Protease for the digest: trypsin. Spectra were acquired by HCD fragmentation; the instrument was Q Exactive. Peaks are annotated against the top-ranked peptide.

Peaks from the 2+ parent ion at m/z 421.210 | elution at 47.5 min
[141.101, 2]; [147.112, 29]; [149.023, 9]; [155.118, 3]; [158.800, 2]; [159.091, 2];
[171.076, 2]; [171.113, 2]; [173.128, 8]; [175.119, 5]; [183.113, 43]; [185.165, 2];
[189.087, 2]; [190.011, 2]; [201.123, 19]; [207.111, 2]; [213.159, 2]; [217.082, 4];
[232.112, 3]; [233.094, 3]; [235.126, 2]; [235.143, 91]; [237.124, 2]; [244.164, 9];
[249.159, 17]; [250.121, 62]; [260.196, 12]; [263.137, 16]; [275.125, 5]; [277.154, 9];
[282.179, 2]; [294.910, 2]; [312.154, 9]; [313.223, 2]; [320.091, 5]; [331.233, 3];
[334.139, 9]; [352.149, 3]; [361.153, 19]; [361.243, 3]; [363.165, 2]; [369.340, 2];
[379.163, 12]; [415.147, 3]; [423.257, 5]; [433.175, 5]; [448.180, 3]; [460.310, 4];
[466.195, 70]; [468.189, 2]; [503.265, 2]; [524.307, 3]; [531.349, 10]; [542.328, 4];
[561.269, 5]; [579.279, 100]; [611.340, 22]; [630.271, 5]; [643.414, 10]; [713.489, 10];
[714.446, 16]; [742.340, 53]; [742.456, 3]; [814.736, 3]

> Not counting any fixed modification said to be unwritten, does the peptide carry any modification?
The answer is no.

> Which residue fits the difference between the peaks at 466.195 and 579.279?
Gap: 113.084 | Match: leucine or isoleucine (L/I) | Residue mass: 113.084

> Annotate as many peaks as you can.
y1 +K (147.112), y2 +C (250.121), y3 +E (379.163), y4 +S (466.195), y5 +L (579.279), y6 +Y (742.340), b2 +VY (263.137), y2-H2O (232.112), y2-NH3 (233.094), y3-H2O (361.153), y4-H2O (448.180), y5-H2O (561.269), y6-NH3 2+ (363.165), a2 (235.143), int LS-CO (173.128), int LS-H2O (183.113), int SE-CO (189.087), int LS (201.123), int SE (217.082), int YL-CO (249.159), int YL (277.154), int SEC (320.091), int LSEC (433.175)

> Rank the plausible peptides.
VYLSECK
Estimated probability: 99%
Other candidates: none
Probably co-isolated: KSPDSDVAVTLK/3 at m/z 420.56, with y2 (260.196), y3 (361.243), y4 (460.310), y5 (531.349), b6 (630.271)